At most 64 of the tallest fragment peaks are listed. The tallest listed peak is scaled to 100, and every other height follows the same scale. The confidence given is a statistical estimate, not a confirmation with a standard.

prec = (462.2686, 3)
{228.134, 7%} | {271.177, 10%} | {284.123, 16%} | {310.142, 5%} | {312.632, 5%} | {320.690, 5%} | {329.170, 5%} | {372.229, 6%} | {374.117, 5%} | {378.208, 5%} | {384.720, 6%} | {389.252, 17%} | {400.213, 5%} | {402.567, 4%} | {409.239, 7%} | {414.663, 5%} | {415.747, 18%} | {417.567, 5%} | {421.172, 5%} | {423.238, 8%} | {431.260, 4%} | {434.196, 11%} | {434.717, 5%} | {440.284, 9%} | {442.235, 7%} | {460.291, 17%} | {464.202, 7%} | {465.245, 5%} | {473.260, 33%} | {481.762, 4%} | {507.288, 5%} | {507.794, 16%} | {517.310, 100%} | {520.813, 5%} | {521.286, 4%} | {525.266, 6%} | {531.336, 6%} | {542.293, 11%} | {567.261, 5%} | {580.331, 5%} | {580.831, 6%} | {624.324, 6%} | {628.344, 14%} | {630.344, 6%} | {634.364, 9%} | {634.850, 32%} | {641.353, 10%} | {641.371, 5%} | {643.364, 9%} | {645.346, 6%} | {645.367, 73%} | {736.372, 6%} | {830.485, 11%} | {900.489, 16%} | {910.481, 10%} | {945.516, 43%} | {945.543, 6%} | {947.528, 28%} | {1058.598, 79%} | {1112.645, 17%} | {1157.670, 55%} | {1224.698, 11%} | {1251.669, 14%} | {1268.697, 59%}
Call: VQVLDK(+57.02)QGATIR
How sure: 0.90
PTMs: carbamidomethylation on K6
Formula: C59H105N19O19
Monoisotopic mass: 1383.7834 Da
Matched intensity: 65%
Backbone bonds with an ion: 9 of 11
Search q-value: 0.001
Protein's organism: Caulobacter vibrioides
Neutral mass: 1383.784 Da
Stretches of unproven order: T10-R12
Labelled peaks:
228.134: b2
271.177: y2-17
372.229: y3-17
389.252: y3
415.747: y7^2+
440.284: b4
460.291: y4
473.260: y8^2+
517.310: y5
521.286: y9-17^2+
542.293: int(LDK(+57.02)Q)
628.344: y6-17
634.364: y11-18^2+
634.850: y11-17^2+
643.364: y11^2+
645.367: y6
830.485: y7
945.516: y8
1058.598: y9
1157.670: y10
1268.697: y11-17

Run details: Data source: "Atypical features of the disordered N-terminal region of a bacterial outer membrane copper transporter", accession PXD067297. Organism: Caulobacter vibrioides NA1000. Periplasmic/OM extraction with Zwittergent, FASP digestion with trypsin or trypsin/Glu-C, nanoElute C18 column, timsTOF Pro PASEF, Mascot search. The sample: strain: NA1000; medium: PYE. The peptides result from digestion with trypsin. Which instrument? timsTOF Pro.